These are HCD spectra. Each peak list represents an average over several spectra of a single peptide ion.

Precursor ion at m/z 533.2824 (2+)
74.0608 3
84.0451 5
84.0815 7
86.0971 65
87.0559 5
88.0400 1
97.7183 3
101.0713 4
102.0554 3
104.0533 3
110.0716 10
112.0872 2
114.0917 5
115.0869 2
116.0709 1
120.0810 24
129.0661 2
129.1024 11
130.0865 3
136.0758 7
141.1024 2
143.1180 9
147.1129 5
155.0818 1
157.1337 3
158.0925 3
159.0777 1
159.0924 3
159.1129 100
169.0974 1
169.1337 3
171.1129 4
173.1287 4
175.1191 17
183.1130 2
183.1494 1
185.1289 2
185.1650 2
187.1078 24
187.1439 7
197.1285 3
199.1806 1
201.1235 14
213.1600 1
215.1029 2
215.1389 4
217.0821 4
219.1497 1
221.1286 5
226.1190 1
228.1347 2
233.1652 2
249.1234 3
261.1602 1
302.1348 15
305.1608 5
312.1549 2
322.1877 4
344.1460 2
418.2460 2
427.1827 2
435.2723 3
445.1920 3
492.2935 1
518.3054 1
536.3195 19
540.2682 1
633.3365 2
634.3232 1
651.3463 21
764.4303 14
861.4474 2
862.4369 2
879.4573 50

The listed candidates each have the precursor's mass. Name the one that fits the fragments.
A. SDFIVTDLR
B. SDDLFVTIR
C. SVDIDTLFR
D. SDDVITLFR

C
Per candidate, the matched b and y ions number 1 for A, 1 for B, 9 for C and 4 for D.

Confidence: 0.99
Fragment matches:
74.0608  imm. T
86.0971  imm. L/I
88.0400  imm. D
112.0872  imm. R-NH3
120.0810  imm. F
158.0925  y1-NH3
159.1129  a2
169.0974  b2-H2O
175.1191  y1
187.1078  b2
187.1439  internal-TL-CO
197.1285  internal-TL-H2O
215.1029  internal-VD
215.1389  internal-TL
217.0821  internal-DT
233.1652  internal-LF-CO
261.1602  internal-LF
302.1348  b3
305.1608  y2-NH3
322.1877  y2
344.1460  internal-DID
418.2460  y3-NH3
435.2723  y3
445.1920  internal-DIDT
518.3054  y4-H2O
536.3195  y4
633.3365  y5-H2O
634.3232  y5-NH3
651.3463  y5
764.4303  y6
861.4474  y7-H2O
862.4369  y7-NH3
879.4573  y7